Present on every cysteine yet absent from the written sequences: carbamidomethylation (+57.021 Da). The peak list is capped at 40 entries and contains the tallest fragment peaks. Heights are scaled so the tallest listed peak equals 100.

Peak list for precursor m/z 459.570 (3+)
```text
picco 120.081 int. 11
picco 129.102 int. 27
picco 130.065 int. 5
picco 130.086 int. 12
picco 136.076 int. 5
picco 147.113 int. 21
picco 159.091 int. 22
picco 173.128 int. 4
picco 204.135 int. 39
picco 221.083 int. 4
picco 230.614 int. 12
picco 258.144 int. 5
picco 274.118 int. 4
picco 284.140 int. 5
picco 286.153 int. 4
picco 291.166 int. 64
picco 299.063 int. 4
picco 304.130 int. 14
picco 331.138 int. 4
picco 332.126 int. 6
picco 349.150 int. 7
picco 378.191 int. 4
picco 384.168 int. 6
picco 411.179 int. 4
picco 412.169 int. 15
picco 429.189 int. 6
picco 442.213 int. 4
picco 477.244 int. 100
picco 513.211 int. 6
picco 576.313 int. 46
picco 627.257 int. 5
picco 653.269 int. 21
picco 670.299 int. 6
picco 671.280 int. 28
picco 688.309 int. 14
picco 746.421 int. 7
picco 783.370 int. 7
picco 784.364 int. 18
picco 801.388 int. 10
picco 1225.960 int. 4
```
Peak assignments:
- y1-H2O+, 129.102
- y1-NH3+, 130.086
- Y immonium, 136.076
- y1+, 147.113
- W immonium, 159.091
- y2+, 204.135
- y4-NH3++, 230.614
- b2-H2O+, 274.118
- int. VW, 286.153
- y3+, 291.166
- int. WSG, 331.138
- b3-H2O+, 411.179
- b3+, 429.189
- b8-NH3++, 442.213
- y4+, 477.244
- b4-NH3+, 513.211
- y5+, 576.313
- b6-H2O+, 670.299
- b6-NH3+, 671.280
- b6+, 688.309
- y7+, 746.421
- b7-H2O+, 783.370
- b7-NH3+, 784.364
- b7+, 801.388
Peptide candidates:
#1 QYHTTGLVWSGK [99%]
Molecular formula: C63H93N17O18
Intensity explained: 79%
Source protein: Adenylyl cyclase-associated protein (LOC113502194, A0A7E5WFG4)
Location: 274-285
Taxon: Trichoplusia ni
Residues the ladder does not order: Q1-H3

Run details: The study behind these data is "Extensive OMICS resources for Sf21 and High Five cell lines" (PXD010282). The study's record names Spodoptera frugiperda and Trichoplusia ni. Sample details: strain: High Five; material: cells; extract: tryptic peptides, high pH reversed-phase prefractionated; method: MaxQuant Andromeda peak list, HCD FTMS. Proteolytic enzyme: trypsin. Note that fragments of known charge are reported as if singly charged.